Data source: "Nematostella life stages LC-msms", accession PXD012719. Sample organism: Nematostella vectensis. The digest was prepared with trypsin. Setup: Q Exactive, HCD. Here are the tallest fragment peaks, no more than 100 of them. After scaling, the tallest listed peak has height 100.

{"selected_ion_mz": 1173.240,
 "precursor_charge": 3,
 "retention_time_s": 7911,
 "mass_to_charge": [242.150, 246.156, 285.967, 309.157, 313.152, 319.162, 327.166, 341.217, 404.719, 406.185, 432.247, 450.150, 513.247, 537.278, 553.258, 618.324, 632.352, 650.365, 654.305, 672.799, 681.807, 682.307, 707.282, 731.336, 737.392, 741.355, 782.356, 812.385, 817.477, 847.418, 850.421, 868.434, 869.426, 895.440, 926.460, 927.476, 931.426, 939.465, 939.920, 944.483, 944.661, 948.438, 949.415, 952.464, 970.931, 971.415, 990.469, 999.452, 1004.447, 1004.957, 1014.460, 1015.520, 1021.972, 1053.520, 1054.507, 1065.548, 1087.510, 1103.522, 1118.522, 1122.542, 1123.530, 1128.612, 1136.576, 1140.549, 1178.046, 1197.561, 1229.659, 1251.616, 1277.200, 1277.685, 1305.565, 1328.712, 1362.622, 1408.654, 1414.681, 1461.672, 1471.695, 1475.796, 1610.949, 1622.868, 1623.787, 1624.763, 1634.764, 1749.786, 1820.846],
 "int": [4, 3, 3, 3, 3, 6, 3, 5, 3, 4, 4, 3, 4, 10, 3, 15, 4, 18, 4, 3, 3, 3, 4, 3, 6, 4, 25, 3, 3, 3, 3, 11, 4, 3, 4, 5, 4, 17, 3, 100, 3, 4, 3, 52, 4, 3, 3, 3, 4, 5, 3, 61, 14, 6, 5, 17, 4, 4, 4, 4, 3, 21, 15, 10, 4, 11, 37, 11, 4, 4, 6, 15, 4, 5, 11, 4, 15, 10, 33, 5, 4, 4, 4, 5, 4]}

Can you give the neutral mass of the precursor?
3516.698 Da, the result of (m/z minus 1.00728) times 3.

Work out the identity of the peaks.
319.162 y3
432.247 y4
618.324 y5
847.418 y7
944.483 y8
1015.520 y9
1128.612 y10
1229.659 y11
1328.712 y12
1475.796 y13
1622.868 y14
537.278 b6
650.365 b7
737.392 b8
868.434 b9
939.465 b10
1053.520 b11
1140.549 b12
1197.561 b13
1408.654 b15
812.385 b17 2+
948.438 b20 2+
1021.972 b21 2+
926.460 y8-H2O
406.185 b5-H2O
632.352 b7-H2O
850.421 b9-H2O
1122.542 b12-H2O
1123.530 b12-NH3
1749.786 b19-H2O
939.920 b20-NH3 2+
242.150 internal AGI
309.157 internal PTQ-H2O
313.152 internal PNT
327.166 internal PTQ
513.247 internal PTQW
741.355 internal PTQWLD

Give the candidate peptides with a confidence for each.
HTGAGILSMANSGPNTNGSQFFVTLAPTQWLDGK (prob. 0.99)

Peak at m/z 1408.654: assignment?
m/z 1408.654 is due to b15, that is, the first 15 residues (HTGAGILSMANSGPN), charge 1+.

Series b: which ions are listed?
b6, b7, b8, b9, b10, b11, b12, b13, b15, b17, b20 and b21.

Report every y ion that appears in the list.
y3, y4, y5, y7, y8, y9, y10, y11, y12, y13 and y14.

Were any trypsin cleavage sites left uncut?
Zero.